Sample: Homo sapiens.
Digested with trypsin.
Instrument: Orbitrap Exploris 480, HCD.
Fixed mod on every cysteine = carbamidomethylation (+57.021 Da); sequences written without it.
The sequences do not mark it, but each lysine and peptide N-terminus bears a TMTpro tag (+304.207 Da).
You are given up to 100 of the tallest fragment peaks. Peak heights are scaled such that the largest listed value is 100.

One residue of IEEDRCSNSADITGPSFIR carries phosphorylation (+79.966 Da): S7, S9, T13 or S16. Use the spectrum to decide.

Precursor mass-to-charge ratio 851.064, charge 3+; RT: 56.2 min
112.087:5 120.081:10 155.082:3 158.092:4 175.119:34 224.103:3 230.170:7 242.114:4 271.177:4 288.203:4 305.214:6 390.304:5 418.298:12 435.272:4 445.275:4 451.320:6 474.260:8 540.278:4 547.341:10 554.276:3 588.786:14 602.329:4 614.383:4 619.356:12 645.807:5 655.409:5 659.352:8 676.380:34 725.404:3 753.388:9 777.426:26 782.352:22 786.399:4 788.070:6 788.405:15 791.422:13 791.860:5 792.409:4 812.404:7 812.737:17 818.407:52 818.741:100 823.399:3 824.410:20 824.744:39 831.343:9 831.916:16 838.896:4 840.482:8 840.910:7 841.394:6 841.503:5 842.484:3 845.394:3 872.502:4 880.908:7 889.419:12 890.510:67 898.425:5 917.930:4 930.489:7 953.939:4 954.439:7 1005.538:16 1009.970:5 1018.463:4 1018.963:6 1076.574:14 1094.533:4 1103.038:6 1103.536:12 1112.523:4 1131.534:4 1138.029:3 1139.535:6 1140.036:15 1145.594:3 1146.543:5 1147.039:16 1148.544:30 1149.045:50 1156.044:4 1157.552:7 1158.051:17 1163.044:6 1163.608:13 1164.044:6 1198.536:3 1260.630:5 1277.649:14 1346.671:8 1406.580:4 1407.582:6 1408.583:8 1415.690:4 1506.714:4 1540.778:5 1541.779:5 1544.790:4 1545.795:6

The site turns out to be S7: IEEDRCS[+79.9663]NSADITGPSFIR. y11 at 1163.608 and y12 at 1277.649 can be matched with the modification on S7, but not with it on S9. Modification at S7 explains y7 at 777.426, y8 at 890.510 and y9 at 1005.538; modification at T13 does not. The ions y7 at 777.426, y8 at 890.510 and y9 at 1005.538 fit S7 and not S16.

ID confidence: 99%
Peak assignments:
112.087 → R-NH3 immonium
120.081 → F immonium
155.082 → int GP
158.092 → y1-NH3
175.119 → y1
224.103 → int GPS-H2O
242.114 → int GPS
271.177 → y2-NH3
288.203 → y2
305.214 → tag ion
390.304 → a1
418.298 → b1
435.272 → y3
474.260 → b5++
547.341 → b2
554.276 → b6++
588.786 → b7-H3PO4++
602.329 → y5-NH3
619.356 → y5
645.807 → b8-H3PO4++
659.352 → y6-NH3
676.380 → b3
777.426 → y7
782.352 → b11-H3PO4++
818.407 → prec-H3PO4+++
818.741 → prec-H3PO4+++ iso1
831.343 → b11++
838.896 → b12-H3PO4++
845.394 → prec-NH3+++
872.502 → y8-H2O
889.419 → b13-H3PO4++
890.510 → y8
917.930 → b14-H3PO4++
930.489 → b5-NH3
953.939 → y17-H3PO4++
954.439 → y17-H3PO4++ iso1
1005.538 → y9
1009.970 → b16-H3PO4++
1018.463 → y18-H3PO4++
1018.963 → y18-H3PO4++ iso1
1076.574 → y10
1145.594 → y11-H2O
1163.608 → y11
1260.630 → y12-NH3
1277.649 → y12
1346.671 → y13-H3PO4
1506.714 → y14-H3PO4